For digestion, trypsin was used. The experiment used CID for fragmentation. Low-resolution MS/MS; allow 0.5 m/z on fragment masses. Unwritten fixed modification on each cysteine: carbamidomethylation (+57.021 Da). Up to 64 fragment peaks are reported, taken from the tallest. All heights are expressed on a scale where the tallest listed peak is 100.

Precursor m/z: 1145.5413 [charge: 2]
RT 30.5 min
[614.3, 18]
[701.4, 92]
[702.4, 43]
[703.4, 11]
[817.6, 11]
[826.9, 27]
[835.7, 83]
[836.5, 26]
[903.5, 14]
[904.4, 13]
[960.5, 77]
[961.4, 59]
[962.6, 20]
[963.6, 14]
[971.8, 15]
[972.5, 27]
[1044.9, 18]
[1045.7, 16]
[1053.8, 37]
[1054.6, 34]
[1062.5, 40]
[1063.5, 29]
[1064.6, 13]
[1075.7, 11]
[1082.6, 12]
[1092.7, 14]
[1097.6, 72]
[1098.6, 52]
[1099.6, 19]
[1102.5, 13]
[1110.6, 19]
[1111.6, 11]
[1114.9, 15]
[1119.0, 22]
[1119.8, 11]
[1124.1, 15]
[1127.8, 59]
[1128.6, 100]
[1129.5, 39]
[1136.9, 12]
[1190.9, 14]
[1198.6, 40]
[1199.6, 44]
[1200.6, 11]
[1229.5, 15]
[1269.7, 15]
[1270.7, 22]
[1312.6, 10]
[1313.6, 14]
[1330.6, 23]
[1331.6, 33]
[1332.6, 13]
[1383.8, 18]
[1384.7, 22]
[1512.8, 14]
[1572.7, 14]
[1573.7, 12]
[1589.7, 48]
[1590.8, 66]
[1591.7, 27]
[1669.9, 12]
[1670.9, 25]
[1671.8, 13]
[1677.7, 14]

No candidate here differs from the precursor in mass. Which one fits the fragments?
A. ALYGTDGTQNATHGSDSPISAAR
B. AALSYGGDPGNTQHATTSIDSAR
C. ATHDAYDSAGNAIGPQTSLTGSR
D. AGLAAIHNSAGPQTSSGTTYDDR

The answer is ALYGTDGTQNATHGSDSPISAAR, option A.

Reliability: almost certain
Assignments: 701.4 y7; 835.7 y17++; 960.5 y10; 1097.6 y11; 961.4 y10 M+1; 1098.6 y11 M+1; 1589.7 b16; 702.4 y7 M+1; 1198.6 y12; 1053.8 y21++; 1330.6 b13; 614.3 y6; 1383.8 y14; 1269.7 y13; 903.5 y9; 1092.7 b11; 1572.7 b16-NH3; 1313.6 b13-NH3; 1669.9 y17; 1573.7 b16-NH3 M+1; 1312.6 b13-H2O